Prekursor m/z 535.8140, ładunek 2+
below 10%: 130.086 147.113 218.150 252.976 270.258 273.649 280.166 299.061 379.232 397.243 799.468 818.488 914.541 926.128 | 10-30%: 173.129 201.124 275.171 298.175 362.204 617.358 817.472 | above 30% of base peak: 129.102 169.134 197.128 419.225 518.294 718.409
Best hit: GVPVTVVGSGAK (99%)
Molecular formula: C47H83N13O15 | Error: +0.3 ppm | Matched intensity: 90% | Bond coverage: 9 of 11 | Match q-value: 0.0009 | Precursor neutral mass: 1069.613 Da | Residues whose order the peaks leave open: G1-P3
Fragment assignments: 129.102 -> a2 | 130.086 -> y1-NH3 | 147.113 -> y1 | 169.134 -> int. VP-CO | 197.128 -> int. VP | 201.124 -> y2-NH3 | 218.150 -> y2 | 275.171 -> y3 | 280.166 -> int. PVT-H2O | 298.175 -> int. PVT | 362.204 -> y4 | 397.243 -> int. VPVT | 419.225 -> y5 | 518.294 -> y6 | 617.358 -> y7 | 718.409 -> y8 | 799.468 -> y9-H2O | 817.472 -> y9

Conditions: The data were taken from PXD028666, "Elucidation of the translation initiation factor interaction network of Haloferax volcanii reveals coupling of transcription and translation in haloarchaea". Species: Haloferax volcanii. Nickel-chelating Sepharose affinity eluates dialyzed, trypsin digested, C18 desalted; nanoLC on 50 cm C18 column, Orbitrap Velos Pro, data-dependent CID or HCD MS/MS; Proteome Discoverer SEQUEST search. Proteins were subjected to digestion with trypsin. The spectra come from LTQ Orbitrap Velos, and fragmentation was by HCD.